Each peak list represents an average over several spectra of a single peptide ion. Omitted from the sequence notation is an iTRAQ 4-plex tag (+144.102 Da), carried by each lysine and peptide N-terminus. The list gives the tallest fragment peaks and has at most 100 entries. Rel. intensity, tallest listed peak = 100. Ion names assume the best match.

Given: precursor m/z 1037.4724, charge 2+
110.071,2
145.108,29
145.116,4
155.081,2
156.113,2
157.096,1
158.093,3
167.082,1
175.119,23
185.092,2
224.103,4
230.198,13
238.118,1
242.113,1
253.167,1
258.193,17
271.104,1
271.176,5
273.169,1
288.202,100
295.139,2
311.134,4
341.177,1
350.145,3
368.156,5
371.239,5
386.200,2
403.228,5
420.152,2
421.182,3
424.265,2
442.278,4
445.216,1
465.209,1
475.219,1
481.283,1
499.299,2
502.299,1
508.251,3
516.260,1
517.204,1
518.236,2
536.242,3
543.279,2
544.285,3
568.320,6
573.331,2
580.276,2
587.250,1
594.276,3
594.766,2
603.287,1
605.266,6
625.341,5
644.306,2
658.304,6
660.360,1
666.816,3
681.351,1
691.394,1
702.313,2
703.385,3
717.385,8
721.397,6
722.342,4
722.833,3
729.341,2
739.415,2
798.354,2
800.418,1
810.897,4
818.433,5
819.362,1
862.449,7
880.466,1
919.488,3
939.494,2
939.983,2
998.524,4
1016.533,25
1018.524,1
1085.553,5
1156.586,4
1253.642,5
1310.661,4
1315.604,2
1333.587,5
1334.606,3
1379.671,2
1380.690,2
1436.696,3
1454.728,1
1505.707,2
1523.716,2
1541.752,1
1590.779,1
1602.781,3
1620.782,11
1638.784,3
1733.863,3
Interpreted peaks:
175.119  y1
288.202  y2
403.228  y3
502.299  y4
573.331  y5
660.360  y6
717.385  y7
818.433  y8
919.488  y9
1016.533  y10
258.193  b1
442.278  b3
499.299  b4
158.093  y1-NH3
271.176  y2-NH3
386.200  y3-NH3
800.418  y8-H2O
998.524  y10-H2O
1085.553  y11-H3PO4
543.279  y11-H3PO4(2+)
1156.586  y12-H3PO4
1253.642  y13-H3PO4
1334.606  y13-NH3
1310.661  y14-H3PO4
424.265  b3-H2O
481.283  b4-H2O
568.320  b5-H3PO4
625.341  b6-H3PO4
230.198  a1
155.081  int. GP
157.096  int. PS-CO
167.082  int. PS-H2O
185.092  int. PS
224.103  int. PSG-H2O
242.113  int. PSG
145.108  tag ion
Sequences that fit:
  LPSGS[+79.9663]GPAS[+79.9663]PTTGSAVDIR (prob. 90%)
  LPS[+79.9663]GSGPAS[+79.9663]PTTGSAVDIR (prob. 10%)
Formula: C78[13C]3H138N23[15N]O35P2
Theoretical neutral mass: 2072.9303 Da
Matched intensity: 65%

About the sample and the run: Material from Mus musculus was analysed. Ions fragmented via HCD.